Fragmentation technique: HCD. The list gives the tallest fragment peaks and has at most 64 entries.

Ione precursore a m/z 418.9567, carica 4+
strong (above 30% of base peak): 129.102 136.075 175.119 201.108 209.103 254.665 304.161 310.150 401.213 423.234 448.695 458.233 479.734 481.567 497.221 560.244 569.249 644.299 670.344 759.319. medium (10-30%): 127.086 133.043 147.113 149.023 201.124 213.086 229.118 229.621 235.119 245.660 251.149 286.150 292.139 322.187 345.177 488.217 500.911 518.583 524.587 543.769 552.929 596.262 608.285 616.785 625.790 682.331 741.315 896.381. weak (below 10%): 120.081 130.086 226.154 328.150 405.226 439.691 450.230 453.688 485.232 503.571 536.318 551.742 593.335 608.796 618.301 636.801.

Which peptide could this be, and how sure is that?
TAHLIGSPHDGEGPER (confident)

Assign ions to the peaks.
y1 (175.119), y3^2 (201.108), int(AH) (209.103), y4^2 (229.621), int(PH) (235.119), int(HL) (251.149), y2-H2O (286.150), b3-H2O (292.139), y2 (304.161), b3 (310.150), int(AHL) (322.187), y3 (401.213), b4-H2O (405.226), b4 (423.234), y8-H2O^2 (439.691), y8^2 (448.695), y4 (458.233), y9-H2O^2 (488.217), y9^2 (497.221), y14^3 (500.911), y15^3 (524.587), b5 (536.318), b11^2 (543.769), y11-H2O^2 (560.244), y11^2 (569.249), b6 (593.335), b12^2 (608.285), y12-H2O^2 (616.785), y12^2 (625.790), b13^2 (636.801), y6 (644.299), y13^2 (682.331), y7-H2O (741.315), y7 (759.319), y8 (896.381)

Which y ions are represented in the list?
y1, y2, y3, y4, y6, y7, y8, y9, y11, y12, y13, y14 and y15.

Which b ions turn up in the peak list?
b3, b4, b5, b6, b11, b12 and b13.